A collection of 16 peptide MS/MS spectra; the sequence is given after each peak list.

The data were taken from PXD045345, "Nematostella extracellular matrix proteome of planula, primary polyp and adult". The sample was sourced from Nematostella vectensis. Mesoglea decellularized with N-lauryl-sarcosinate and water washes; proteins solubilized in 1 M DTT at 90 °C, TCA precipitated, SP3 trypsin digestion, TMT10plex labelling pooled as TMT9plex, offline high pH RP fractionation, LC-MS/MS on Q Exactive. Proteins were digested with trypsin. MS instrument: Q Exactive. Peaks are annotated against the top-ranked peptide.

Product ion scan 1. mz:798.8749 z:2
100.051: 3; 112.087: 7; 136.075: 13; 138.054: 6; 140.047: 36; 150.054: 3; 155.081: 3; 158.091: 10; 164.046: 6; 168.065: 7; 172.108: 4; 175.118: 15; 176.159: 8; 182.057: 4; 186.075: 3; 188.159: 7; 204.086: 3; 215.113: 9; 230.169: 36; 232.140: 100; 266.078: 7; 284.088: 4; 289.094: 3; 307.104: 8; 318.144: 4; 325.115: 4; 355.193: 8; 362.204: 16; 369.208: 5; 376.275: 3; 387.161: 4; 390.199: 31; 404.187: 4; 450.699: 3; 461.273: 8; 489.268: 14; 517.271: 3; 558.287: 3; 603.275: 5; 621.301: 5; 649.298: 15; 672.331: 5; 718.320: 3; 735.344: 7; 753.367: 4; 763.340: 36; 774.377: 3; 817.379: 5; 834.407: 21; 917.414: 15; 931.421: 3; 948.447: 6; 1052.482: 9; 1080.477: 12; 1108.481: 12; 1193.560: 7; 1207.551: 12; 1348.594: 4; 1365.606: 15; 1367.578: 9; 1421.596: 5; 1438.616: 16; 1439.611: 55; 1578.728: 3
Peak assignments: y1 (175.118), y2 (232.140), y4 (404.187), y5 (517.271), y8 (834.407), y9 (948.447), y10 (1108.481), y11 (1207.551), b1 (390.199), b2 (489.268), b3 (649.298), b4 (763.340), b6 (917.414), b7 (1080.477), b8 (1193.560), b10 (1365.606), y1-NH3 (158.091), y2-NH3 (215.113), y4-NH3 (387.161), y8-NH3 (817.379), y9-NH3 (931.421), b10-NH3 (1348.594), a1 (362.204), a2 (461.273), a3 (621.301), a4 (735.344), a7 (1052.482), int PG (155.081), int PGY (318.144), int PGYLGD (603.275), imm. R-NH3 (112.087), imm. Y (136.075), tag ion (230.169)
Putative peptide: [TMT6plex]-C[Carbamidomethyl]VC[Carbamidomethyl]NPGYLGDGR (confidence 99%)
Order taken from the database: P5-G6, G9-D10

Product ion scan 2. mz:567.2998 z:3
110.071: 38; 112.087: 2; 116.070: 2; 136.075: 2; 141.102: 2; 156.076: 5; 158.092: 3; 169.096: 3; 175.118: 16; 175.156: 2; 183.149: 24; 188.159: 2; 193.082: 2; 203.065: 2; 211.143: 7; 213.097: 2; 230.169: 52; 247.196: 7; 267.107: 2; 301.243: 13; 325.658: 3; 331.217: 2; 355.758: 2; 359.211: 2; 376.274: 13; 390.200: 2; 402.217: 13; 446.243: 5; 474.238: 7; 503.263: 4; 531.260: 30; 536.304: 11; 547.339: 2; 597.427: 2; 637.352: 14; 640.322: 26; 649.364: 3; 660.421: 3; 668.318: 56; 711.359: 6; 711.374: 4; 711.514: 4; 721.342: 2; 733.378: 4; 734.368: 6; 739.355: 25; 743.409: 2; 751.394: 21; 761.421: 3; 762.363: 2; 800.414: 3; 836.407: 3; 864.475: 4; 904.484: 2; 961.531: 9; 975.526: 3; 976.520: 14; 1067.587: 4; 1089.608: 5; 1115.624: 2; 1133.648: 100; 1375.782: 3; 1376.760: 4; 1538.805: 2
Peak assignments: y1 (376.274), y2 (536.304), y3 (637.352), y4 (751.394), y5 (864.475), y6 (961.531), b2 (402.217), b3 (531.260), b4 (668.318), b5 (739.355), b6 (836.407), y4-H2O (733.378), y4-NH3 (734.368), b4-H2O^2 (325.658), b5-H2O (721.342), a3 (503.263), a4 (640.322), a5 (711.359), int AP-CO (141.102), int AP (169.096), int PI-CO (183.149), int PI (211.143), int EH (267.107), imm. H (110.071), tag ion (230.169)
Putative peptide: [TMT6plex]-GDEHAPINTC[Carbamidomethyl]K[TMT6plex] (confidence 99%)
Order taken from the database: G1-D2

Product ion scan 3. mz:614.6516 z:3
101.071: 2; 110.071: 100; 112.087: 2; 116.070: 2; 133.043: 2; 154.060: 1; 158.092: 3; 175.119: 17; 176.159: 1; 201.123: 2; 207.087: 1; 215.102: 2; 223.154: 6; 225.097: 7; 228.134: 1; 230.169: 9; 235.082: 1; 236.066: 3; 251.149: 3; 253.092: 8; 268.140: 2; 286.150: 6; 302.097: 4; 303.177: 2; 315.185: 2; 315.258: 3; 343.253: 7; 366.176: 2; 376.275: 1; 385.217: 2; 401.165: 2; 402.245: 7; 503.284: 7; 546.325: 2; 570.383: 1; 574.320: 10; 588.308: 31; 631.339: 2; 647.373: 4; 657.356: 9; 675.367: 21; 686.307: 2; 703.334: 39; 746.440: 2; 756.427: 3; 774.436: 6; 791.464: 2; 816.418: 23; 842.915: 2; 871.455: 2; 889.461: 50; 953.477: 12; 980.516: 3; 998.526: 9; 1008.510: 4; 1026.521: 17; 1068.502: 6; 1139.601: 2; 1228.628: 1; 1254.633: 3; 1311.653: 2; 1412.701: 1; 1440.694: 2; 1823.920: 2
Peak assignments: y1 (175.119), y2 (303.177), y3 (402.245), y5 (588.308), y6 (703.334), y7 (816.418), y8 (953.477), y9 (1068.502), b1 (343.253), b2 (503.284), b3 (574.320), b4 (675.367), b5 (774.436), b6 (889.461), b7 (1026.521), b8 (1139.601), b9 (1254.633), b10 (1311.653), b11 (1440.694), y1-NH3 (158.092), y2-NH3 (286.150), y3-NH3 (385.217), y6-NH3 (686.307), b4-H2O (657.356), b5-H2O (756.427), b6-H2O (871.455), b7-H2O (1008.510), a1 (315.258), a3 (546.325), a4 (647.373), a5 (746.440), a7 (998.526), a11 (1412.701), int TV (201.123), int VD (215.102), int HI-CO (223.154), int DH-CO (225.097), int VQ (228.134), int HI (251.149), int DH (253.092), int DGE (302.097), int DHI (366.176), int DGEV (401.165), imm. Q (101.071), imm. H (110.071), imm. R-NH3 (112.087), imm. C(cam) (133.043), tag ion (230.169)
Putative peptide: [TMT6plex]-LC[Carbamidomethyl]ATVDHIDGEVQR (confidence 99%)
Order taken from the database: none

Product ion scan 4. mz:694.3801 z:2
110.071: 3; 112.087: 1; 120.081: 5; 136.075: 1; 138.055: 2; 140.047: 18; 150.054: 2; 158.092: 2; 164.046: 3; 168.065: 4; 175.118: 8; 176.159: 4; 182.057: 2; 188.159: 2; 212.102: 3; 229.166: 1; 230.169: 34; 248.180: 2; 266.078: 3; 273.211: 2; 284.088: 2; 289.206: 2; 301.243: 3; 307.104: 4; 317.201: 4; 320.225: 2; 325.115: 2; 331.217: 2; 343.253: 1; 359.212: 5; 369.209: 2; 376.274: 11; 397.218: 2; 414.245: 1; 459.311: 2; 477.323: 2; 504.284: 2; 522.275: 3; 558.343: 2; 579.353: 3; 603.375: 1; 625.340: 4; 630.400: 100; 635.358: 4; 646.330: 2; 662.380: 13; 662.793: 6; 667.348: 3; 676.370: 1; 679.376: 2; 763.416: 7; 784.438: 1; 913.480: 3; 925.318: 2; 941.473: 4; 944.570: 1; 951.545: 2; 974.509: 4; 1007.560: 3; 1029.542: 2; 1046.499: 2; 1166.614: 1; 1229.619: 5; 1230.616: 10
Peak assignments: y1 (175.118), y4 (414.245), y6 (625.340), y9 (1029.542), b1 (359.212), b2 (522.275), b3 (635.358), b4 (763.416), b6 (974.509), y1-NH3 (158.092), y4-NH3 (397.218), a1 (331.217), imm. R-NH3 (112.087), imm. Y (136.075), tag ion (230.169)
Putative peptide: [TMT6plex]-EYLQPNPAAR (confidence 90%)
Order taken from the database: P5-N6, P7-A9

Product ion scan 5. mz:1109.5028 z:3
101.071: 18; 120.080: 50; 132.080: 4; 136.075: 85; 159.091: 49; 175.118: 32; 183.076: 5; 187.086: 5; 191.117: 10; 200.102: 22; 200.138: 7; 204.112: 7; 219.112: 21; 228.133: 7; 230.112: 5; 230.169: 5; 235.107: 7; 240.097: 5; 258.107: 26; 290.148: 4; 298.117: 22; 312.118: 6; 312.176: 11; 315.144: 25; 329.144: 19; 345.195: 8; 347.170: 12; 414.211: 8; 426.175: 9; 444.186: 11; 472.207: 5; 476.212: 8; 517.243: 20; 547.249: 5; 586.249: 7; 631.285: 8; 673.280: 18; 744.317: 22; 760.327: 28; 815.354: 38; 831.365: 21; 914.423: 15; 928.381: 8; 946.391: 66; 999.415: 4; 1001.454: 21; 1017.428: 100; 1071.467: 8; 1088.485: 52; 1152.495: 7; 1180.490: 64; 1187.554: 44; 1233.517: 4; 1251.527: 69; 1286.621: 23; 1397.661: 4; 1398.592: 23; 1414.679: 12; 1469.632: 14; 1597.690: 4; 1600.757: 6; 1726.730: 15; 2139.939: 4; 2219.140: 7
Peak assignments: y1 (175.118), y2 (312.176), y3 (472.207), y4 (586.249), y5 (673.280), y6 (744.317), y7 (815.354), y8 (914.423), y9 (1001.454), y10 (1088.485), y11 (1187.554), y12 (1286.621), y13 (1414.679), y14 (1600.757), b1 (345.195), b3 (517.243), b4 (631.285), b5 (760.327), b6 (831.365), b7 (946.391), b8 (1017.428), b9 (1180.490), b10 (1251.527), b11 (1398.592), b12 (1469.632), b13 (1597.690), b14 (1726.730), b17 (2139.939), y10-NH3 (1071.467), y13-NH3 (1397.661), b7-H2O (928.381), b8-H2O (999.415), b10-H2O (1233.517), a9 (1152.495), int AF-CO (191.117), int AQ (200.102), int QV-CO (200.138), int AF (219.112), int QV (228.133), int AAS (230.112), int AY (235.107), int QE-H2O (240.097), int QE (258.107), int AFA (290.148), int WQ (315.144), int AQE (329.144), int FAQ (347.170), int WQV (414.211), int QEW-H2O (426.175), int QEW (444.186), int FAQE (476.212), imm. Q (101.071), imm. F (120.080), imm. Y (136.075), imm. W (159.091), tag ion (230.169)
Putative peptide: [TMT6plex]-DGDNEADAYAFAQEWQVVSSVAASNC[Carbamidomethyl]HR (confidence 99%)
Order taken from the database: G2-D3

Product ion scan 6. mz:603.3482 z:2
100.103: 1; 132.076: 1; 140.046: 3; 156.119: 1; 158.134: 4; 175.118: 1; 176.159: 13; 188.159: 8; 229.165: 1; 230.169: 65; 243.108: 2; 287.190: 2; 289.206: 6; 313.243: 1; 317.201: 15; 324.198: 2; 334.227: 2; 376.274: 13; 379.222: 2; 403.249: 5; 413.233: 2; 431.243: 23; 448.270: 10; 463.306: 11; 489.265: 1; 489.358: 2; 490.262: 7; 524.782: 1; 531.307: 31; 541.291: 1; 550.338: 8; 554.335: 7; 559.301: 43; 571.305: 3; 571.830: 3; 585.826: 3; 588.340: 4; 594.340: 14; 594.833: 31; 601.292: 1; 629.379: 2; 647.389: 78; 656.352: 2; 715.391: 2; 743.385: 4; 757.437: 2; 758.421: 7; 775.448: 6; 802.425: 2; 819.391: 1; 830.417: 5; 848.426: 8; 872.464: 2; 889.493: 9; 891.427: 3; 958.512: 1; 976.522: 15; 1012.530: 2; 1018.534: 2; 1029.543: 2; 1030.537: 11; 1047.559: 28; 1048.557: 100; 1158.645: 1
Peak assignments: y1 (376.274), y2 (463.306), y3 (550.338), y4 (647.389), y4^2 (324.198), y5 (775.448), y6 (889.493), b1 (317.201), b2 (431.243), b3 (559.301), b4 (656.352), b5 (743.385), b6 (830.417), y4-H2O (629.379), y5-H2O (757.437), y5-NH3 (758.421), y5-H2O^2 (379.222), y6-NH3 (872.464), b2-H2O (413.233), b3-H2O (541.291), a1 (289.206), a2 (403.249), a3 (531.307), a5 (715.391), a6 (802.425), precursor-H2O^2 (594.340), precursor-NH3^2 (594.833), int NQ (243.108), tag ion (230.169)
Putative peptide: [TMT6plex]-SNQPSSK[TMT6plex] (confidence 99%)
Order taken from the database: none

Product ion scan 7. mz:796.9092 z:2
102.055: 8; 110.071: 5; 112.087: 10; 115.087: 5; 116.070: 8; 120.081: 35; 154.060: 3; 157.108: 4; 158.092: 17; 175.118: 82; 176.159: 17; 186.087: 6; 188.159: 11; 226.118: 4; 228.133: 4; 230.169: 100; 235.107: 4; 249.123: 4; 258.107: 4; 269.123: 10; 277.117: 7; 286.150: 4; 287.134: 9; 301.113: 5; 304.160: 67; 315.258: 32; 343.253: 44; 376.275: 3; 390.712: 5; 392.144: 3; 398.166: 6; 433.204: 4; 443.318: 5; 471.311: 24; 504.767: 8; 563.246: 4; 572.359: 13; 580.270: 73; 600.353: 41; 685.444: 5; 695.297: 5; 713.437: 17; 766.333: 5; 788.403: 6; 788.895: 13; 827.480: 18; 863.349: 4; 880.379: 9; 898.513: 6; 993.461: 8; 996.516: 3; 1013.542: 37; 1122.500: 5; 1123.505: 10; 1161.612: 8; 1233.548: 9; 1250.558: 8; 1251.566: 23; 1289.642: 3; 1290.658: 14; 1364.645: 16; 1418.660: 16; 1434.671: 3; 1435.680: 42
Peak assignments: y1 (175.118), y2 (304.160), y3 (433.204), y4 (580.270), y5 (695.297), y6 (766.333), y7 (880.379), y8 (993.461), y9 (1122.500), y10 (1250.558), b1 (343.253), b2 (471.311), b3 (600.353), b4 (713.437), b5 (827.480), b6 (898.513), b7 (1013.542), b9 (1289.642), y1-H2O (157.108), y1-NH3 (158.092), y2-H2O (286.150), y2-NH3 (287.134), y4-NH3 (563.246), y7-NH3 (863.349), b7-NH3 (996.516), a1 (315.258), a2 (443.318), a3 (572.359), a4 (685.444), int NA (186.087), int IN (228.133), int FE-CO (249.123), int QE (258.107), int FE (277.117), int NAD (301.113), int DFE (392.144), imm. E (102.055), imm. R-NH3 (112.087), imm. F (120.081), tag ion (230.169)
Putative peptide: [TMT6plex]-LQEINADFEER (confidence 99%)
Order taken from the database: none

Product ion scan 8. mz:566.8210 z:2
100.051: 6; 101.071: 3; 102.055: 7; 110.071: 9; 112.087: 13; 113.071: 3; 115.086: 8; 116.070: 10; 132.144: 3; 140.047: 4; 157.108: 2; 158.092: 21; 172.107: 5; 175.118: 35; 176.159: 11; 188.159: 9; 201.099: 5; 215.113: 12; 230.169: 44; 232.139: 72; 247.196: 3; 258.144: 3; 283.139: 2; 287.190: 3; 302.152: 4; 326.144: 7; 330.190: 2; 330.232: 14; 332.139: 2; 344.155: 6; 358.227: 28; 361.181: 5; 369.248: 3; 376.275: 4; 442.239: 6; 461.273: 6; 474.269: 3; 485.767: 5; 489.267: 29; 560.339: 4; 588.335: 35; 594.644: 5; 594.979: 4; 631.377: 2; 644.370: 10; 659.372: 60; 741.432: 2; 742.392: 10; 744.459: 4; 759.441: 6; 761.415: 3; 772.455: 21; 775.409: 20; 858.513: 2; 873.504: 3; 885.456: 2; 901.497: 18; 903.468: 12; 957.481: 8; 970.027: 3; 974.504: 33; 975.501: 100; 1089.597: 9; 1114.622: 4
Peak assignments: y1 (175.118), y2 (232.139), y3 (361.181), y4 (474.269), y6 (644.370), y7 (775.409), b1 (358.227), b2 (489.267), b3 (588.335), b4 (659.372), b5 (772.455), b6 (901.497), y1-H2O (157.108), y1-NH3 (158.092), y2-NH3 (215.113), y3-NH3 (344.155), a1 (330.232), a2 (461.273), a3 (560.339), a4 (631.377), a5 (744.459), a6 (873.504), int MVA (302.152), imm. Q (101.071), imm. E (102.055), imm. R-NH3 (112.087), tag ion (230.169)
Putative peptide: [TMT6plex]-QMVAIEGR (confidence 99%)
Order taken from the database: none

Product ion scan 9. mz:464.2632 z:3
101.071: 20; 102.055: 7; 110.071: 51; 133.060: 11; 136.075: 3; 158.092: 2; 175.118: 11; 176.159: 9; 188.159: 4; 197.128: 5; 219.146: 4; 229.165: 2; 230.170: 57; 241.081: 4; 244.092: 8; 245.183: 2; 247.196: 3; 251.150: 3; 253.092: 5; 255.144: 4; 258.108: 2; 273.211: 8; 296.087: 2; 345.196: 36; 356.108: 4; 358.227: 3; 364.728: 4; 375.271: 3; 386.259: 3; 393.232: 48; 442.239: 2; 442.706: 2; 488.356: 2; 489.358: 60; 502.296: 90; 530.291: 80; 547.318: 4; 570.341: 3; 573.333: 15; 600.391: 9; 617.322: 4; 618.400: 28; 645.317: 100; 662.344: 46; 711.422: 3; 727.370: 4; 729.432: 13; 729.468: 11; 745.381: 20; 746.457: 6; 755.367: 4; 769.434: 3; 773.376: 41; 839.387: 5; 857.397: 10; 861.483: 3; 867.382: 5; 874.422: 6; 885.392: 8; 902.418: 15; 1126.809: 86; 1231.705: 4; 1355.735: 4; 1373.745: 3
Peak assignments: y2 (489.358), y2^2 (245.183), y3 (618.400), y4 (746.457), y5 (861.483), b1 (393.232), b2 (530.291), b3 (645.317), b4 (773.376), b5 (902.418), y3-H2O (600.391), y4-NH3 (729.432), y4-H2O^2 (364.728), b4-H2O (755.367), b5-NH3 (885.392), b5-H2O^2 (442.706), a2 (502.296), a3 (617.322), a4 (745.381), a5 (874.422), int DQ (244.092), int HD (253.092), int QE (258.108), imm. Q (101.071), imm. E (102.055), imm. H (110.071), imm. Y (136.075), tag ion (230.170)
Putative peptide: [TMT6plex]-YHDQELK[TMT6plex] (confidence 99%)
Order taken from the database: L6-K7

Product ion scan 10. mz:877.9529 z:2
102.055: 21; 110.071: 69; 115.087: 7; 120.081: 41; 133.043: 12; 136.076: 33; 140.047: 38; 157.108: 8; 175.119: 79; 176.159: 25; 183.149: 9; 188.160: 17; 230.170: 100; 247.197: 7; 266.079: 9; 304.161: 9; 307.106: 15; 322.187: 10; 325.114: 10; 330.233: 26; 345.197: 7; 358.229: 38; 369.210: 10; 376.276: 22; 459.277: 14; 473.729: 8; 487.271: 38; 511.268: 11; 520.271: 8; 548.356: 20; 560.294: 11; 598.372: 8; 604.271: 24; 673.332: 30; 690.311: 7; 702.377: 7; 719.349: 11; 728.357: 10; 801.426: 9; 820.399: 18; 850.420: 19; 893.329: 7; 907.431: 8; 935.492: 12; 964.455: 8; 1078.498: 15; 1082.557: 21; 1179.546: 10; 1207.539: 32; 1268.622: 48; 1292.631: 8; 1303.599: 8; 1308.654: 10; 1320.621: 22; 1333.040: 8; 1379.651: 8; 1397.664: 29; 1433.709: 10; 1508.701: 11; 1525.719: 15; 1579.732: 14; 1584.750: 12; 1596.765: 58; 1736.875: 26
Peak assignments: y1 (175.119), y2 (322.187), y4 (548.356), y8 (935.492), y9 (1082.557), y11 (1268.622), y12 (1397.664), b1 (358.229), b2 (487.271), b4 (673.332), b5 (820.399), b6 (907.431), b7 (964.455), b8 (1078.498), b9 (1207.539), b10 (1320.621), b11 (1433.709), y1-H2O (157.108), y12-H2O (1379.651), b10-NH3 (1303.599), a1 (330.233), a2 (459.277), a9 (1179.546), a10 (1292.631), imm. E (102.055), imm. F (120.081), tag ion (230.170)
Putative peptide: [TMT6plex]-QEGEFSGNELLFR (confidence 99%)
Order taken from the database: G3-E4

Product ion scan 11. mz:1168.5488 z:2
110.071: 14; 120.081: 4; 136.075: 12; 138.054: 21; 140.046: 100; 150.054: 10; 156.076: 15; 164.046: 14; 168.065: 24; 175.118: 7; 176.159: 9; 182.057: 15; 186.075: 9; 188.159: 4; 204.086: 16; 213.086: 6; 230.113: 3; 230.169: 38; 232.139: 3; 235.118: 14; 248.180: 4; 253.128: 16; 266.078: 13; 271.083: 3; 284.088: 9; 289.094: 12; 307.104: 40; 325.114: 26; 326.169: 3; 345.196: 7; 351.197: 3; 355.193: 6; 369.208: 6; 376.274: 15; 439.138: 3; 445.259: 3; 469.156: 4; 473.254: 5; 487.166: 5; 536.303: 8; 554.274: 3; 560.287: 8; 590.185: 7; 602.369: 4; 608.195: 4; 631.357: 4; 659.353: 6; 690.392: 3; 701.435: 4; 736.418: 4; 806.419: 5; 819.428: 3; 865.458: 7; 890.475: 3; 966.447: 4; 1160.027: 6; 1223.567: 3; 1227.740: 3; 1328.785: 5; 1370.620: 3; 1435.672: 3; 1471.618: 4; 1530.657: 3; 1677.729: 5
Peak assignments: y1 (376.274), y2 (536.303), y4 (736.418), y5 (865.458), y8 (1223.567), y9 (1370.620), y10 (1530.657), y11 (1677.729), b1 (345.196), b2 (473.254), b3 (560.287), b4 (659.353), b5 (806.419), b6 (966.447), b10 (1471.618), a2 (445.259), a4 (631.357), precursor-NH3^2 (1160.027), imm. F (120.081), tag ion (230.169)
Putative peptide: [TMT6plex]-DQSVFC[Carbamidomethyl]FNEDESLC[Carbamidomethyl]K[TMT6plex] (confidence 99%)
Order taken from the database: N8-D10, S12-L13

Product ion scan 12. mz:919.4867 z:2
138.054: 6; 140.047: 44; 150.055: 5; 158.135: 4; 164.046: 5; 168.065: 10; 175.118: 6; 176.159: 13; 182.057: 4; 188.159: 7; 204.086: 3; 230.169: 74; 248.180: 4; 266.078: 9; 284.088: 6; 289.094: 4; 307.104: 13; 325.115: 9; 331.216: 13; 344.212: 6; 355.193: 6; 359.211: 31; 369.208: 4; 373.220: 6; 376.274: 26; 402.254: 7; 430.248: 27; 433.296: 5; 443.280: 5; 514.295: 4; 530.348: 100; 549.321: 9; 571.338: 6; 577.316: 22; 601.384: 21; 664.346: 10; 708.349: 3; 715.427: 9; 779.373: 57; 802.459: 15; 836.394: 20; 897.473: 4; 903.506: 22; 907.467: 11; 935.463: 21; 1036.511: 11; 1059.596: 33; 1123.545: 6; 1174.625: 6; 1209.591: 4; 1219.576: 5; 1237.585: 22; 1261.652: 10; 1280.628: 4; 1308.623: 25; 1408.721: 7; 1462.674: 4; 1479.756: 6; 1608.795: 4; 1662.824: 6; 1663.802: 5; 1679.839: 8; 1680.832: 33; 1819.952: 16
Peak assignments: y1 (376.274), y2 (433.296), y3 (530.348), y4 (601.384), y5 (715.427), y6 (802.459), y7 (903.506), y9 (1059.596), y10 (1174.625), y11 (1261.652), y12 (1408.721), y13 (1479.756), b1 (359.211), b2 (430.248), b3 (577.316), b4 (664.346), b5 (779.373), b6 (836.394), b7 (935.463), b8 (1036.511), b9 (1123.545), b10 (1237.585), b11 (1308.623), b10-H2O (1219.576), a1 (331.216), a2 (402.254), a3 (549.321), a7 (907.467), a10 (1209.591), a11 (1280.628), tag ion (230.169)
Putative peptide: [TMT6plex]-EAFSDGVTSNAPGK[TMT6plex] (confidence 99%)
Order taken from the database: none

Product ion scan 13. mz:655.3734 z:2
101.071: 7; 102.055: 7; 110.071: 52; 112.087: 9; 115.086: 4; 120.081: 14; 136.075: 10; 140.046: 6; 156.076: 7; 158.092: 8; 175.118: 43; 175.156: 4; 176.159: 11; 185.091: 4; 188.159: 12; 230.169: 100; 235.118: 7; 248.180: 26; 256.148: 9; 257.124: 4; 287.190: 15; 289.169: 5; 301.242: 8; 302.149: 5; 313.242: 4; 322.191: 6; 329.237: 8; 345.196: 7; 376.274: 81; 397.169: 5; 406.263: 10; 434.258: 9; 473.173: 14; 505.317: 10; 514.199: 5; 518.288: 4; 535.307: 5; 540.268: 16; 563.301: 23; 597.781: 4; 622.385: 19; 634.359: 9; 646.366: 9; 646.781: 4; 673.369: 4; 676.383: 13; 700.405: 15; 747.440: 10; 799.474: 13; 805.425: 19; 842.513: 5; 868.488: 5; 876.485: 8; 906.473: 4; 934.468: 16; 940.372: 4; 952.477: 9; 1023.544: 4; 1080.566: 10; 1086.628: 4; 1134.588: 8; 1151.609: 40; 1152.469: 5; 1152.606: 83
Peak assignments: y1 (376.274), y2 (505.317), y3 (634.359), y4 (747.440), y5 (876.485), y6 (1023.544), b1 (287.190), b2 (434.258), b3 (563.301), b4 (676.383), b5 (805.425), b6 (934.468), a2 (406.263), a3 (535.307), a6 (906.473), precursor-H2O^2 (646.366), imm. E (102.055), imm. F (120.081), tag ion (230.169)
Putative peptide: [TMT6plex]-GFELEEK[TMT6plex] (confidence 99%)
Order taken from the database: none

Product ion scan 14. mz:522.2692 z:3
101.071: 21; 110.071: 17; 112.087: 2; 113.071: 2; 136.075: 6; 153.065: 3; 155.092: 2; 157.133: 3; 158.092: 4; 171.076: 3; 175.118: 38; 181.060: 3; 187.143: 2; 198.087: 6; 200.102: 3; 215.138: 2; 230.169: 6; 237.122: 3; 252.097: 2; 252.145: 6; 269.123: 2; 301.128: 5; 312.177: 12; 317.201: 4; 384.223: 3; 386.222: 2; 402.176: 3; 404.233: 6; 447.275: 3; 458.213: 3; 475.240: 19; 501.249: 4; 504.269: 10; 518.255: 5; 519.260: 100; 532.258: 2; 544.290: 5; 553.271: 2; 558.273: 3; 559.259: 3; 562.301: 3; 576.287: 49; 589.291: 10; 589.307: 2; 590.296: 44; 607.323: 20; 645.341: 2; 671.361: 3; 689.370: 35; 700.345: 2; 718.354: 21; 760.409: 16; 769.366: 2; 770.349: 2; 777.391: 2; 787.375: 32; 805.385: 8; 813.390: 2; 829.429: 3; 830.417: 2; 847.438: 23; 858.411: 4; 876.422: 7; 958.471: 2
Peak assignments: y1 (175.118), y2 (312.177), y3 (475.240), y4 (576.287), y5 (689.370), y6 (760.409), y7 (847.438), b1 (317.201), b2 (404.233), b3 (519.260), b4 (590.296), b5 (718.354), b6 (805.385), b7 (876.422), y1-NH3 (158.092), y3-NH3 (458.213), y4-H2O (558.273), y4-NH3 (559.259), y5-H2O (671.361), y7-H2O (829.429), y7-NH3 (830.417), y8-NH3 (958.471), b2-H2O (386.222), b3-H2O (501.249), b5-H2O (700.345), b6-H2O (787.375), b7-H2O (858.411), a4 (562.301), a6 (777.391), int LT-CO (187.143), int AQ (200.102), int LT (215.138), int YH (301.128), int TYH (402.176), imm. Q (101.071), imm. H (110.071), imm. R-NH3 (112.087), imm. Y (136.075), tag ion (230.169)
Putative peptide: [TMT6plex]-SSDAQSALTYHR (confidence 99%)
Order taken from the database: none

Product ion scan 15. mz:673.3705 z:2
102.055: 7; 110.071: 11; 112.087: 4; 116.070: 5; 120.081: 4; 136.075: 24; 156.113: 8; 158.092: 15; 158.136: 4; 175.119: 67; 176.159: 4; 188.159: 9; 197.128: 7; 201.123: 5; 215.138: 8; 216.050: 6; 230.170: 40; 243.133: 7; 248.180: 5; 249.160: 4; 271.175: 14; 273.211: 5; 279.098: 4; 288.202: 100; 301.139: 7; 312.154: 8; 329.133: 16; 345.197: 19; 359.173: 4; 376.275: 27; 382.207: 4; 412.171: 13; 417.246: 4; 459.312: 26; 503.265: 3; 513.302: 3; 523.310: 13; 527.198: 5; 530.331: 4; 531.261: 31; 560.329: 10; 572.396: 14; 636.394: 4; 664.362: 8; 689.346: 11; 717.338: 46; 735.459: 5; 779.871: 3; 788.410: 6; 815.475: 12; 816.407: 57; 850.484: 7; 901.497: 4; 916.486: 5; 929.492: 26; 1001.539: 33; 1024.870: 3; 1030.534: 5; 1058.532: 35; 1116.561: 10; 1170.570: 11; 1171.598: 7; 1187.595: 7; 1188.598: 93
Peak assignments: y1 (175.119), y2 (288.202), y3 (417.246), y4 (530.331), y6 (815.475), y8 (1001.539), b1 (345.197), b3 (531.261), b4 (717.338), b5 (816.407), b6 (929.492), b7 (1058.532), y1-NH3 (158.092), y2-NH3 (271.175), y4-NH3 (513.302), a3 (503.265), a4 (689.346), a5 (788.410), a6 (901.497), a7 (1030.534), precursor-H2O^2 (664.362), int LE-CO (215.138), int LE (243.133), imm. E (102.055), imm. R-NH3 (112.087), tag ion (230.170)
Putative peptide: [TMT6plex]-DGEWVLEIR (confidence 99%)
Order taken from the database: G2-E3

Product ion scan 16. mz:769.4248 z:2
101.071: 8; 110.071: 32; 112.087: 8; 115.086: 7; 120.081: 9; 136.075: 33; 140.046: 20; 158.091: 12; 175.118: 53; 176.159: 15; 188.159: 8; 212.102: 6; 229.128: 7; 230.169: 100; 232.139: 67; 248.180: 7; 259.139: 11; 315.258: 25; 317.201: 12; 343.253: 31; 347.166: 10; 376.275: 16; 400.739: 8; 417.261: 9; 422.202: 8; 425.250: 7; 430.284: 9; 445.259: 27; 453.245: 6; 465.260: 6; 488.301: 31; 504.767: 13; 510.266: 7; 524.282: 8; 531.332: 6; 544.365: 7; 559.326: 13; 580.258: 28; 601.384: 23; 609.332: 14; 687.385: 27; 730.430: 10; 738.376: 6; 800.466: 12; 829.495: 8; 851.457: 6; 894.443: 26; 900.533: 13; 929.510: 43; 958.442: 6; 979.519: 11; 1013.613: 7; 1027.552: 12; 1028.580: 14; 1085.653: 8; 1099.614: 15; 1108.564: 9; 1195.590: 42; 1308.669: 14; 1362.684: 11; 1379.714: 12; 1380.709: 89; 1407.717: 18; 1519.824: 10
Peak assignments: y1 (175.118), y4 (510.266), y5 (609.332), y6 (738.376), y7 (851.457), y8 (979.519), y9 (1108.564), y10 (1195.590), b1 (343.253), b2 (430.284), b3 (559.326), b4 (687.385), b5 (800.466), b6 (929.510), b7 (1028.580), b8 (1099.614), y1-NH3 (158.091), y2-NH3 (259.139), y3-NH3 (422.202), a1 (315.258), a3 (531.332), imm. Q (101.071), imm. R-NH3 (112.087), imm. Y (136.075), tag ion (230.169)
Putative peptide: [TMT6plex]-ISEQLEVAYTR (confidence 99%)
Order taken from the database: Y9-T10